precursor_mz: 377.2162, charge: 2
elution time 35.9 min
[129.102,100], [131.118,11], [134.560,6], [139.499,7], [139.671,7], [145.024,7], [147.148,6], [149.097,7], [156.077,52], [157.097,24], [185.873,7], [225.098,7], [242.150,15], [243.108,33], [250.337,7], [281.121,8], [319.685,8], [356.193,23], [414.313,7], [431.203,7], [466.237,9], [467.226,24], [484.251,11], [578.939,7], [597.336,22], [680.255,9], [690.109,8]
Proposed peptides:
- GVLQLSH [confident]
Formula: C33H56N10O10
Calculated monoisotopic mass: 752.4181 Da
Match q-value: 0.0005
Measured neutral mass: 752.418 Da
Stretches of unproven order: G1-V2
Fragment annotation: 129.102 = a2, 156.077 = y1, 157.097 = b2, 225.098 = y2-H2O, 242.150 = internal-LQ, 243.108 = y2, 356.193 = y3, 466.237 = y4-H2O, 467.226 = y4-NH3, 484.251 = y4, 597.336 = y5

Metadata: The sample was digested using trypsin. The measurements used Orbitrap Fusion as the mass spectrometer and HCD for fragmentation.